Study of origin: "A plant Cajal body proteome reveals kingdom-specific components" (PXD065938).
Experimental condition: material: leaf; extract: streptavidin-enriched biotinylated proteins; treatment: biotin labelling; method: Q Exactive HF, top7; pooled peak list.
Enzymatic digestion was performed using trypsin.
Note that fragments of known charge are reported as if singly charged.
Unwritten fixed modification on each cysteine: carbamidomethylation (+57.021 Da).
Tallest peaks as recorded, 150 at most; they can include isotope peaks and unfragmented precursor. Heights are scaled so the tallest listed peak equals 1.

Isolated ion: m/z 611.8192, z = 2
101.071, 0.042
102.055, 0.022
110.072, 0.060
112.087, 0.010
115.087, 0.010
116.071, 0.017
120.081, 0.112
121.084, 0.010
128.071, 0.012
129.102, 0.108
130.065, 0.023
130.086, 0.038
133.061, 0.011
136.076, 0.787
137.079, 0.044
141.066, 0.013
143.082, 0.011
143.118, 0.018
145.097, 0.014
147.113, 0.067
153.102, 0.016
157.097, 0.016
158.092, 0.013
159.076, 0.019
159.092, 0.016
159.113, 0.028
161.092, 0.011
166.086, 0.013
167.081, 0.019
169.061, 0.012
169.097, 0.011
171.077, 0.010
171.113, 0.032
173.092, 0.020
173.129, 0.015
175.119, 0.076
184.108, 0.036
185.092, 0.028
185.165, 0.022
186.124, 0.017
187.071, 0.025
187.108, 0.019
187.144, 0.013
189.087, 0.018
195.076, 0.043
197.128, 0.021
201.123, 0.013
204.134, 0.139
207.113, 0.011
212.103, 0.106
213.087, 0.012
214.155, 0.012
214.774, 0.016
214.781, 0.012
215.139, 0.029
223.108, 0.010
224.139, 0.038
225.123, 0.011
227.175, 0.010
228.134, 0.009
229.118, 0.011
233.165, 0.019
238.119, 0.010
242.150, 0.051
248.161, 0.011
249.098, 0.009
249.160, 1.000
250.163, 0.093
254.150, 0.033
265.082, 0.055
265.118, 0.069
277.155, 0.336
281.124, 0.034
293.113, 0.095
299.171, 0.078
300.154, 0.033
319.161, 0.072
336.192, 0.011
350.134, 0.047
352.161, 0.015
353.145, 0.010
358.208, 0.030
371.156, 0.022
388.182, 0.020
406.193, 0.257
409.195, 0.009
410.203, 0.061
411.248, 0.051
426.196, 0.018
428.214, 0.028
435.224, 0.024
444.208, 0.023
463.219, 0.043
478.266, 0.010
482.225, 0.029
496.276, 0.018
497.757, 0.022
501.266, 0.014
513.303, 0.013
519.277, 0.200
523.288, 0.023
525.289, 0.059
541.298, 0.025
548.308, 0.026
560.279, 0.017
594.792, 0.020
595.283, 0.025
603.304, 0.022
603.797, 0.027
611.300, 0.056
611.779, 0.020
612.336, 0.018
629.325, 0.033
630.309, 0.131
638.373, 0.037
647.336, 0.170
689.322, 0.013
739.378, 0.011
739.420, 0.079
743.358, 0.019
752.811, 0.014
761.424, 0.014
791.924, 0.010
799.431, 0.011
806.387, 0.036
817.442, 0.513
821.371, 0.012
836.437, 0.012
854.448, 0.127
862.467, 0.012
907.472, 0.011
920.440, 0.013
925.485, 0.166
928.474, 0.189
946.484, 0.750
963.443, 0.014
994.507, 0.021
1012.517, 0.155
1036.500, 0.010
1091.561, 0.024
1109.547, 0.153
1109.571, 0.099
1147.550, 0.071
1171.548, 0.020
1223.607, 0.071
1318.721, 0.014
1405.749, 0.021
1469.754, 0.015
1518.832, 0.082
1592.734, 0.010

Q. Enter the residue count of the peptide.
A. 11 amino acid residues.

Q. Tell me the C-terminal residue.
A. It is lysine (K).

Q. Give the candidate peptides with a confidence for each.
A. LYEGIQLSDGK
Reliability: high, 99%

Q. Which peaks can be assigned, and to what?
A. 101.07 imm. Q, 102.06 imm. E, 129.10 y1-H2O, 130.09 y1-NH3, 136.08 imm. Y, 137.08 imm. Y isotope, 143.12 int GI-CO, 147.11 y1, 159.08 int EG-CO, 169.06 int EG-H2O, 171.11 int GI, 173.13 int LS-CO, 186.12 y2-H2O, 187.07 int EG, 187.11 y2-NH3, 201.12 int LS, 204.13 y2, 214.16 int IQ-CO, 242.15 int IQ, 249.16 a2, 250.16 a2 isotope, 265.12 int YE-CO, 277.16 b2, 293.11 int YE, 299.17 int GIQ, 300.15 int EGI, 319.16 y3, 350.13 int YEG, 388.18 b3-H2O, 406.19 b3, 428.21 int EGIQ, 435.22 a4, 444.21 int QLSD, 463.22 b4, 501.27 y5-H2O, 519.28 y5, 603.30 parent-NH3++, 629.33 y6-H2O, 630.31 y6-NH3, 647.34 y6, 799.43 b7-H2O, 817.44 b7, 928.47 y9-H2O, 946.48 y9, 1109.55 y10

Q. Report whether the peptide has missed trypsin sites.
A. No.